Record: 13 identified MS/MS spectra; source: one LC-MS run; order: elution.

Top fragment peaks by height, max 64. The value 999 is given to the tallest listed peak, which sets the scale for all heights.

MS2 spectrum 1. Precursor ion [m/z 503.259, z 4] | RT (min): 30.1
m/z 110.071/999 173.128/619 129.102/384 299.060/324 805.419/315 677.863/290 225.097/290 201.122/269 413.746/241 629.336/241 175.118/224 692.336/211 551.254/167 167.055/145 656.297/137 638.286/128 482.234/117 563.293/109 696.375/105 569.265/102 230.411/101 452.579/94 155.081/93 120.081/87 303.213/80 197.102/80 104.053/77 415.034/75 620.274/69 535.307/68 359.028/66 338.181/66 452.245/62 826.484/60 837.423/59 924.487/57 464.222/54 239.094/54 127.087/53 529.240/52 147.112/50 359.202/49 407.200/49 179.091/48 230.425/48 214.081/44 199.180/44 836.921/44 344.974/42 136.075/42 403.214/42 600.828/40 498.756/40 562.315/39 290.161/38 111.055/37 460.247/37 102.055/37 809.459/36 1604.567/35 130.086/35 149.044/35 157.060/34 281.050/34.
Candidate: HSLSGSSPGMKDIPRTPSR
Reliability: 0.99
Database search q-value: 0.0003 | Protein: Serine/arginine repetitive matrix protein 2 (SRRM2, Q9UQ35) | Measured neutral mass: 2009.007 Da
Peak assignments: immonium M = 104.053, immonium H = 110.071, internal PG-CO = 127.087, internal PG = 155.081, internal SL-CO = 173.128, y1 = 175.118, a2 = 197.102, internal SL = 201.122, b2 = 225.097, b3 = 338.181, y3 = 359.202, b4-H2O = 407.200, y7++ = 413.746, y12+++ = 452.245, y12+++ M+1 = 452.579, y4 = 460.247, b5-H2O = 464.222, b5 = 482.234, precursor-H2O++++ = 498.756, internal PGMKD = 529.240, y9++ = 535.307, b6-H2O = 551.254, b6 = 569.265, y10++ = 600.828, y11++ = 629.336, b7-H2O = 638.286, b7 = 656.297, y12++ = 677.863, y6-NH3 = 696.375, y7-NH3 = 809.459, y7 = 826.484, y16++ = 836.921, y16++ M+1 = 837.423, y8-NH3 = 924.487

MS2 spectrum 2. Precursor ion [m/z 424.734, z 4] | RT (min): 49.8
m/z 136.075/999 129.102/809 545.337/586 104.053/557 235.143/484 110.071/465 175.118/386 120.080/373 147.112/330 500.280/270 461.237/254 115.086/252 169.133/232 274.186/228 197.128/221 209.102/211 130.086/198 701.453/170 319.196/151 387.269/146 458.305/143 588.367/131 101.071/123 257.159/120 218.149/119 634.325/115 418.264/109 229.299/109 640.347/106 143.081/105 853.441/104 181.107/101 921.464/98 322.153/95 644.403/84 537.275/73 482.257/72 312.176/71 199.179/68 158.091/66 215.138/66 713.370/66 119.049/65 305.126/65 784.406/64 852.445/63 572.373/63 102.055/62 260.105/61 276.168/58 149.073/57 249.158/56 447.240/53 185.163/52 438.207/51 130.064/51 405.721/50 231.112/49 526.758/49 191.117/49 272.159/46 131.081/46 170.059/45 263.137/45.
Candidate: HAIMRSPQMVSAIVR
Reliability: 0.99
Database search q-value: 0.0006 | Protein: Catenin beta-1 (CTNNB1, P35222) | Measured neutral mass: 1694.907 Da
Peak assignments: immonium Q = 101.071, immonium M = 104.053, immonium H = 110.071, y1-NH3 = 158.091, y1 = 175.118, a2 = 181.107, b2 = 209.102, y2-NH3 = 257.159, internal SAI = 272.159, y2 = 274.186, y3 = 387.269, y4 = 458.305, b8++ = 461.237, b9++ = 526.758, y5 = 545.337, y6 = 644.403, b8 = 921.464

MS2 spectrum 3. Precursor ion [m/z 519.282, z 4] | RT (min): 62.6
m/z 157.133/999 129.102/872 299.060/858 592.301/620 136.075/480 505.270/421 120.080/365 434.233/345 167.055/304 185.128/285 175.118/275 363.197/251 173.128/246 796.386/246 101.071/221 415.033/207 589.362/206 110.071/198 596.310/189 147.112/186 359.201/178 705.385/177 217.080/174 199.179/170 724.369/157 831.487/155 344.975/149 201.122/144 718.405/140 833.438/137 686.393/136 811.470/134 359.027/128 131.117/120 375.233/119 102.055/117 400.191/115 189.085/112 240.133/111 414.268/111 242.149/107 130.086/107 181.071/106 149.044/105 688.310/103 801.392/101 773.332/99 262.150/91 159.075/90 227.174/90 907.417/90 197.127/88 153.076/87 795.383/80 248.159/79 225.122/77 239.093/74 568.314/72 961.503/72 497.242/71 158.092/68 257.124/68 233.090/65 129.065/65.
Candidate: ALSEEKDVLKQQLSAATSR
Reliability: 0.99
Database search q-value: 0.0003 | Protein: Centrosomal protein of 55 kDa (CEP55, Q53EZ4) | Measured neutral mass: 2073.099 Da
Peak assignments: immonium Q = 101.071, immonium E = 102.055, a2 = 157.133, y1-NH3 = 158.092, y1 = 175.118, b2 = 185.128, y2 = 262.150, y3 = 363.197, y4 = 434.233, y5 = 505.270, y6 = 592.301, y7 = 705.385, y8 = 833.438, y9 = 961.503

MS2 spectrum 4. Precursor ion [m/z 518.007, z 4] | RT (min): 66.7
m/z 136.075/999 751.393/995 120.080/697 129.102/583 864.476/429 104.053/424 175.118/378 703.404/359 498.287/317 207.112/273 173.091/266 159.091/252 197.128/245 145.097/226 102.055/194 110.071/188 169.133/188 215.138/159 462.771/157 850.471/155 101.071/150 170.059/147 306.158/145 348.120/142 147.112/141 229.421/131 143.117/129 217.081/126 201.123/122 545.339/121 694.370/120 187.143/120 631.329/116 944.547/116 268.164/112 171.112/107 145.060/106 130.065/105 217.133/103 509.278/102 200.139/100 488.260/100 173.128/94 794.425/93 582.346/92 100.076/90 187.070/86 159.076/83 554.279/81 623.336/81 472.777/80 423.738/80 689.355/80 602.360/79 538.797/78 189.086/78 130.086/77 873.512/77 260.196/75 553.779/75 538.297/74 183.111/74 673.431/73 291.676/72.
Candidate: MSELPSYGEMAAEKLKER
Reliability: 0.99
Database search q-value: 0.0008 | Protein: EH domain-binding protein 1 (EHBP1, Q8NDI1) | Measured neutral mass: 2067.999 Da
Peak assignments: immonium E = 102.055, immonium M = 104.053, immonium Y = 136.075, y1 = 175.118, y6+++ = 268.164, b3 = 348.120, y8++ = 472.777, y9++ = 538.297, y9++ M+1 = 538.797, y4 = 545.339, y11++ = 631.329, y5 = 673.431, y7 = 873.512, y8 = 944.547

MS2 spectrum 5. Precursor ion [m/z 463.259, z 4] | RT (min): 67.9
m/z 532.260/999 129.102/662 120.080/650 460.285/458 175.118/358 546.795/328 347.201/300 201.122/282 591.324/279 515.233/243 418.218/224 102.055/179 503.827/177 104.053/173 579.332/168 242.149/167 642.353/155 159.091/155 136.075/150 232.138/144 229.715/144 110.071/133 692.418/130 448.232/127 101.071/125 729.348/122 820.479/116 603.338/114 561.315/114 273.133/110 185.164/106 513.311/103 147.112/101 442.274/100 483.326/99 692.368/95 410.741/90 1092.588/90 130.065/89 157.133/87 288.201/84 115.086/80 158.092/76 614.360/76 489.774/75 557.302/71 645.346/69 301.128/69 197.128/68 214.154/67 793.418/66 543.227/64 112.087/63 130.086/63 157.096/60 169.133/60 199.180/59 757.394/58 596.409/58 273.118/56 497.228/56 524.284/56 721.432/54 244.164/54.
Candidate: ARTLHLQTGNLLNWGR
Reliability: 0.99
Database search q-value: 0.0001 | Protein: Glutamate--cysteine ligase regulatory subunit (GCLM, P48507) | Measured neutral mass: 1849.007 Da
Peak assignments: immonium Q = 101.071, immonium H = 110.071, immonium R-NH3 = 112.087, y1-NH3 = 158.092, immonium W = 159.091, y1 = 175.118, y2 = 232.138, internal TGN = 273.118, b7++ = 410.741, y3 = 418.218, b4 = 442.274, b9++ = 489.774, y4-NH3 = 515.233, y4 = 532.260, b10++ = 546.795, b5 = 579.332, b11++ = 603.338, y5 = 645.346, b6 = 692.418, b7 = 820.479, b10 = 1092.588

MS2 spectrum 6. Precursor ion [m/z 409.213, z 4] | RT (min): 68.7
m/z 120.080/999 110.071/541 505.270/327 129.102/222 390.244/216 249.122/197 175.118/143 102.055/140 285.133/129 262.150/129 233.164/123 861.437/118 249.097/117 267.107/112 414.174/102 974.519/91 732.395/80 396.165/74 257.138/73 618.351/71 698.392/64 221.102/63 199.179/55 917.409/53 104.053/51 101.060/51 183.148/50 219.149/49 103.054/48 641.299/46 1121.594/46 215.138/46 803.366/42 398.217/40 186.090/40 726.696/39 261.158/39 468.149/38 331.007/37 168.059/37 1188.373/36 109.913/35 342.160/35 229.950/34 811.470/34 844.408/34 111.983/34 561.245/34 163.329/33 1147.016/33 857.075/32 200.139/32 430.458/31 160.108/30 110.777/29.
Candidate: VFEHFLENLDKSR
Reliability: 0.99
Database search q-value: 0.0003 | Protein: DNA primase small subunit (PRIM1, P49642) | Measured neutral mass: 1632.823 Da
Peak assignments: immonium E = 102.055, immonium H = 110.071, immonium F = 120.080, y1 = 175.118, a2 = 219.149, internal FL-CO = 233.164, internal EH-H2O = 249.097, internal HF-CO = 257.138, internal FL = 261.158, y2 = 262.150, internal EH = 267.107, internal HF = 285.133, y3 = 390.244, internal FEH-H2O = 396.165, internal HFL = 398.217, internal FEH = 414.174, y4 = 505.270, internal FEHF = 561.245, y5 = 618.351, y6 = 732.395, y7-NH3 = 844.408, y7 = 861.437, y8 = 974.519, y9 = 1121.594

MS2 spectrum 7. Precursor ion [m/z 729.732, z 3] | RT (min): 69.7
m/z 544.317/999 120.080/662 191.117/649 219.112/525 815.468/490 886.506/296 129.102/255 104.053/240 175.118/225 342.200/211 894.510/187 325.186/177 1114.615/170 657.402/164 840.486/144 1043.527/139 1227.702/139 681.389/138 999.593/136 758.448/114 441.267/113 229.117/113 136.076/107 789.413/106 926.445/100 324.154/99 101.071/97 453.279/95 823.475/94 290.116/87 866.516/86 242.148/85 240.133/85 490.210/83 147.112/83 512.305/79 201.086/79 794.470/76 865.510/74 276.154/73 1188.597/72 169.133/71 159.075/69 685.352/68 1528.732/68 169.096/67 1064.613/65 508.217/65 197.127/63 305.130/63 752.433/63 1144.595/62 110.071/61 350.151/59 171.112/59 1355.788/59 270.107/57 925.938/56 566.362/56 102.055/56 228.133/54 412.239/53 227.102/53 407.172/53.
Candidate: AFMGTPVQKLDLAGTLPGSKR
Reliability: 0.99
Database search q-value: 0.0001 | Protein: Proliferation marker protein Ki-67 (MKI67, P46013) | Measured neutral mass: 2186.174 Da
Peak assignments: immonium Q = 101.071, immonium M = 104.053, immonium F = 120.080, internal GT = 159.075, internal PV-CO = 169.133, y1 = 175.118, a2 = 191.117, internal PV = 197.127, b2 = 219.112, internal VQ = 228.133, internal LD = 229.117, internal LAG = 242.148, internal MGT = 290.116, internal PVQ = 325.186, internal LDL = 342.200, b3 = 350.151, b4 = 407.172, internal PVQK = 453.279, b5-H2O = 490.210, b5 = 508.217, y5 = 544.317, internal PVQKL = 566.362, y6 = 657.402, internal PVQKLD = 681.389, y7 = 758.448, y8 = 815.468, y16++ = 840.486, y9 = 886.506, y10 = 999.593, y11 = 1114.615, b11 = 1188.597, y12 = 1227.702, y13 = 1355.788

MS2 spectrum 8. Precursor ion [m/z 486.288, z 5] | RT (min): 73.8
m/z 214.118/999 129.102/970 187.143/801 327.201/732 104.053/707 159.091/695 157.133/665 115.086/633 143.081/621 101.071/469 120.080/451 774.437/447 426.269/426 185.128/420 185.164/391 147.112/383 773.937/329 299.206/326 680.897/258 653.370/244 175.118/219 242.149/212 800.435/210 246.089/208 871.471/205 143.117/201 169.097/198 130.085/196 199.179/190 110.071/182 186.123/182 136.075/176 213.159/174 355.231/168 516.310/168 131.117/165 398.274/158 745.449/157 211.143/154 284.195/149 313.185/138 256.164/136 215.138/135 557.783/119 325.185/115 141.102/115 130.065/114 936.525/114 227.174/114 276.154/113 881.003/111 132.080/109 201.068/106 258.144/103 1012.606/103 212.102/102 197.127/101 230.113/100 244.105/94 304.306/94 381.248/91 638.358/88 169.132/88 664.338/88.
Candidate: AAALVLQTIWGYKELRKPLEK
Reliability: 0.99
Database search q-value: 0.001 | Protein: Catenin delta-1 (CTNND1, O60716) | Measured neutral mass: 2426.404 Da
Peak assignments: immonium Q = 101.071, a2 = 115.086, y1-H2O = 129.102, y1-NH3 = 130.085, immonium Y = 136.075, b2 = 143.081, y1 = 147.112, immonium W = 159.091, a3 = 186.123, b3 = 214.118, internal AAL = 256.164, y2-H2O = 258.144, y2 = 276.154, internal ALV = 284.195, a4 = 299.206, b4 = 327.201, internal AALV = 355.231, a5 = 398.274, b5 = 426.269, y11++ = 680.897, y12++ = 773.937, y12++ M+1 = 774.437, y14++ = 881.003, y15-NH3++ = 936.525, y8 = 1012.606

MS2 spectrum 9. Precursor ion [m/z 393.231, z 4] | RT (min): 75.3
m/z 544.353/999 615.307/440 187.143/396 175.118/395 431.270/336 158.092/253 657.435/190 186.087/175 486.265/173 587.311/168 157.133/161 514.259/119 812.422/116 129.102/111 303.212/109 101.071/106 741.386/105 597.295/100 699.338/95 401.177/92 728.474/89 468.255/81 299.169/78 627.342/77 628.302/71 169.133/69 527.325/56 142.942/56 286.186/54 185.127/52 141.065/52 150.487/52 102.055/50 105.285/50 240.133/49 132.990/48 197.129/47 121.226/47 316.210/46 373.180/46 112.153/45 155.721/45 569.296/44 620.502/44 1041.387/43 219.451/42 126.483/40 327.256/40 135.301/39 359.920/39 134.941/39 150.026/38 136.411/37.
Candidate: TLRDEINAILQKR
Reliability: 0.99
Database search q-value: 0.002 | Protein: Methionine synthase (MTR, Q99707) | Measured neutral mass: 1568.895 Da
Peak assignments: immonium Q = 101.071, immonium E = 102.055, internal AI-CO = 157.133, y1-NH3 = 158.092, y1 = 175.118, internal AI = 185.127, internal NA = 186.087, a2 = 187.143, b2-H2O = 197.129, y2-NH3 = 286.186, internal INA = 299.169, y2 = 303.212, internal RDE = 401.177, y3 = 431.270, b4-H2O = 468.255, b4 = 486.265, internal LRDE = 514.259, y4-NH3 = 527.325, y4 = 544.353, a5 = 587.311, b5-H2O = 597.295, b5 = 615.307, y5 = 657.435, y6 = 728.474

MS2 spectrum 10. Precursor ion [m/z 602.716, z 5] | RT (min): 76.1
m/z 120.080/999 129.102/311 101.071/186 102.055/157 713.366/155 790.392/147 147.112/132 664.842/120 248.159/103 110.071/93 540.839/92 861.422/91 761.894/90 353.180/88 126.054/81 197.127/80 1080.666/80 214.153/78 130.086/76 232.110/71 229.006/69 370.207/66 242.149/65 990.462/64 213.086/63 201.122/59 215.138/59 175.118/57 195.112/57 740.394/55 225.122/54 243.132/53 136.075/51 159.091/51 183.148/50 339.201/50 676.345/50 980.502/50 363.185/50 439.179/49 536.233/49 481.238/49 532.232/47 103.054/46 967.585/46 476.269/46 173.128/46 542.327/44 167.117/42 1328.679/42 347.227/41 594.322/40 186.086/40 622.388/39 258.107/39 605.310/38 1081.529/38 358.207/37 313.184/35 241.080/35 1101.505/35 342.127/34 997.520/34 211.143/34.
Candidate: QLQQLEKELETFPPPEDLHDKFVTK
Reliability: 0.90
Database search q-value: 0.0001 | Protein: Protein diaphanous homolog 3 (DIAPH3, Q9NSV4) | Measured neutral mass: 3008.544 Da
Peak assignments: a1 = 101.071, immonium E = 102.055, immonium H = 110.071, immonium F = 120.080, y1-H2O = 129.102, y1-NH3 = 130.086, y1 = 147.112, internal PP-CO = 167.117, internal VT-CO = 173.128, internal PP = 195.112, internal VT = 201.122, a2 = 214.153, internal LE-CO = 215.138, b2-NH3 = 225.122, b2 = 242.149, internal LE = 243.132, y2 = 248.159, internal PED = 342.127, y3 = 347.227, b3-NH3 = 353.180, b3 = 370.207, internal PPED = 439.179, b4-NH3 = 481.238, internal PPPED = 536.233, b5-NH3 = 594.322, y5 = 622.388, y11++ = 664.842, y12++ = 713.366, b6 = 740.394, y13++ = 761.894, b8-NH3 = 980.502, b8 = 997.520, y11 = 1328.679

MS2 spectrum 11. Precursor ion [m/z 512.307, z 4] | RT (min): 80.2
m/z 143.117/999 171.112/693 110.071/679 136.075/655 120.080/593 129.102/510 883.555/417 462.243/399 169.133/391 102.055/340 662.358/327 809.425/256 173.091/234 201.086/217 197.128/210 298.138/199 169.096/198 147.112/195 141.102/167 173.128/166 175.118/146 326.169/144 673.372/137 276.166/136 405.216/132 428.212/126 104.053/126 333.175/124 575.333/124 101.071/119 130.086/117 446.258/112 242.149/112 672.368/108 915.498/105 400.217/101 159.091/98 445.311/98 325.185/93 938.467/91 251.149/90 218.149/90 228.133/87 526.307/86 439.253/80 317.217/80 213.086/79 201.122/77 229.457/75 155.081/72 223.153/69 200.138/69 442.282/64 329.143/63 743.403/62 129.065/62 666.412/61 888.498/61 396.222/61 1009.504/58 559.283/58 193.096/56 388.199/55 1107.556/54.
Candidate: GLAPVQAYLHIPDIIKVAK
Reliability: 0.90
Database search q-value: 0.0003 | Protein: Pyruvate carboxylase, mitochondrial (PC, P11498) | Measured neutral mass: 2045.199 Da
Peak assignments: immonium Q = 101.071, immonium H = 110.071, y1-H2O = 129.102, y1-NH3 = 130.086, immonium Y = 136.075, a2 = 143.117, y1 = 147.112, b2 = 171.112, y2-H2O = 200.138, y2-NH3 = 201.122, y2 = 218.149, b3 = 242.149, y3 = 317.217, internal PVQ = 325.185, internal IPD = 326.169, internal APVQ = 396.222, internal IPDI = 439.253, y8++ = 442.282, y4 = 445.311, internal PVQAY = 559.283, internal PDIIKV = 666.412, internal PVQAYL = 672.368, y8 = 883.555

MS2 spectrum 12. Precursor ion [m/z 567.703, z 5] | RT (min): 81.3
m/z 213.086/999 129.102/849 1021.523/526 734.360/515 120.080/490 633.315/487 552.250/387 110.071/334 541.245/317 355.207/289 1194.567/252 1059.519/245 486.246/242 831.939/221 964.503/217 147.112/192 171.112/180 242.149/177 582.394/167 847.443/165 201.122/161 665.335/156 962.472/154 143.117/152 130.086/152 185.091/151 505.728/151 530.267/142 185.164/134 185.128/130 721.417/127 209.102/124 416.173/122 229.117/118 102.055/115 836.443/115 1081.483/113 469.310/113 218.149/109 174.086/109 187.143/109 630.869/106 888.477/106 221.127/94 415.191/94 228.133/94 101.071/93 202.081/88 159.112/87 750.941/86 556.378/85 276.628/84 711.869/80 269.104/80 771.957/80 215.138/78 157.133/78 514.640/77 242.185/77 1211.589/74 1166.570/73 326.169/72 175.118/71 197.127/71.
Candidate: REEHLSEEAIKVIAGLPDLTFMHAK
Reliability: 0.99
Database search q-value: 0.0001 | Protein: Aftiphilin (AFTPH, Q6ULP2) | Measured neutral mass: 2833.479 Da
Peak assignments: immonium E = 102.055, immonium H = 110.071, immonium F = 120.080, y1-H2O = 129.102, y1-NH3 = 130.086, internal GL-CO = 143.117, y1 = 147.112, internal AI-CO = 157.133, internal GL = 171.112, internal PD-CO = 185.091, internal AI = 185.128, internal LT-CO = 187.143, internal LT-H2O = 197.127, y2-NH3 = 201.122, internal HA = 209.102, internal PD = 213.086, internal LT = 215.138, y2 = 218.149, internal DL = 229.117, internal IAG = 242.149, internal IK = 242.185, internal MH = 269.104, b4++ = 276.628, internal LPD = 326.169, y3 = 355.207, b3 = 415.191, internal FMH = 416.173, y4 = 486.246, b8++ = 505.728, y9++ = 530.267, b9++ = 541.245, b4 = 552.250, y5 = 633.315, b5 = 665.335, y6 = 734.360, b15++ = 831.939, y7 = 847.443, b16++ = 888.477, y8 = 962.472, y9 = 1059.519, b9 = 1081.483, a10 = 1166.570, b10 = 1194.567

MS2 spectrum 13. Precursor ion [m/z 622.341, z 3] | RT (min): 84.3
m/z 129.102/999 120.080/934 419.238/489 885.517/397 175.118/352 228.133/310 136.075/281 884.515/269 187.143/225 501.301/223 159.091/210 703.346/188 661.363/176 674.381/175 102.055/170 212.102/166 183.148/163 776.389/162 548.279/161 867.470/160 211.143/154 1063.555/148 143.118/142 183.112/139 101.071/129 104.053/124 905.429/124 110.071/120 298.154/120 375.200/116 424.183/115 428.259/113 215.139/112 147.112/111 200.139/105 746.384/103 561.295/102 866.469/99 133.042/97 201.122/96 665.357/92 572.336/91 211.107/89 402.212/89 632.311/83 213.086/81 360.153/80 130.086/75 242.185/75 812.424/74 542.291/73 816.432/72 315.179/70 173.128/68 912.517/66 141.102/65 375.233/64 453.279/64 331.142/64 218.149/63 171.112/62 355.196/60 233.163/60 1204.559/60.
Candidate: LNFIWKGFINMPSVAK
Reliability: 0.99
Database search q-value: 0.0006 | Protein: PHD finger protein 3 (PHF3, Q92576) | Measured neutral mass: 1864.001 Da
Peak assignments: immonium M = 104.053, immonium F = 120.080, y1-H2O = 129.102, y1-NH3 = 130.086, y1 = 147.112, immonium W = 159.091, a2 = 200.139, y2-NH3 = 201.122, b2-NH3 = 211.107, y2 = 218.149, b2 = 228.133, internal PSVA = 355.196, b3 = 375.200, internal IWK = 428.259, y5 = 501.301, y7 = 746.384, y10 = 1063.555

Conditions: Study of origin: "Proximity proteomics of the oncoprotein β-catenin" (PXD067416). Sample from Homo sapiens. The sample: strain: HEK293T; material: cells, streptavidin pull-down of biotinylated proteins; treatment: biotin; dose: 500 µM biotin; time: 3 h biotin labelling; medium: DMEM with 10% fetal bovine serum. Enzyme used for proteolysis: trypsin. Spectra were acquired by HCD fragmentation; the instrument was LTQ Orbitrap Velos.